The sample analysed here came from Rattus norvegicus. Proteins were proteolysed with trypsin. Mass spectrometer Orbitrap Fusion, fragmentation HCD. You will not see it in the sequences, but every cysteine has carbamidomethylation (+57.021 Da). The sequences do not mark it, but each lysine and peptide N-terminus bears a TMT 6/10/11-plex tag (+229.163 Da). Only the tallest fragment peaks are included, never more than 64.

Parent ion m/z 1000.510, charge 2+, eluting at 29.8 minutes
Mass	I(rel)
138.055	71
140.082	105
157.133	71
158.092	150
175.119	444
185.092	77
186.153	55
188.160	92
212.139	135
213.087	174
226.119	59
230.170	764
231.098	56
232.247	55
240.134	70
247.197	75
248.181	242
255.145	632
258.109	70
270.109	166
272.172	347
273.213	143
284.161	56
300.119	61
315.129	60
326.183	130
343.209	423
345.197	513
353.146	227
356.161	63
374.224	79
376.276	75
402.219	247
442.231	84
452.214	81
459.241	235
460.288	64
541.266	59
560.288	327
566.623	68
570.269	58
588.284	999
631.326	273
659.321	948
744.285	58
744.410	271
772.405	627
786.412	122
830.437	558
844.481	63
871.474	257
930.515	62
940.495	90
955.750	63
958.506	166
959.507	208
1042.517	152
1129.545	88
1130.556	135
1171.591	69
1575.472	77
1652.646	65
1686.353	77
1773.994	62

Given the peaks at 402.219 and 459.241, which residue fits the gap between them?
Gap 57.022: glycine (G), residue mass 57.021.

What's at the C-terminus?
R (arginine).

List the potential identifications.
  DGGEALVSPDGTVTEAPR - confident, 99%

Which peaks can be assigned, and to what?
158.092 is y1-NH3, 175.119 is y1, 185.092 is int. SP, 213.087 is int. PD, 230.170 is whole tag, 231.098 is int. TE, 255.145 is y2-NH3, 258.109 is int. GEA, 270.109 is int. PDG, 272.172 is y2, 284.161 is int. VSP, 300.119 is int. SPD, 315.129 is int. GGEA, 326.183 is y3-NH3, 343.209 is y3, 345.197 is b1, 374.224 is a2, 402.219 is b2, 459.241 is b3, 560.288 is a4, 570.269 is b4-H2O, 588.284 is b4, 631.326 is a5, 659.321 is b5, 744.410 is a6, 772.405 is b6, 830.437 is y8, 871.474 is b7, 930.515 is a8, 940.495 is b8-H2O, 958.506 is b8, 1042.517 is y10, 1129.545 is y11

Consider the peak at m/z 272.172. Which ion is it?
Peak at m/z 272.172, assigned y2: the last 2 residues (PR), charge 1+.

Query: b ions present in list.
b1, b2, b3, b4, b5, b6, b7 and b8.

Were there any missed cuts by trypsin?
Missed sites: 0.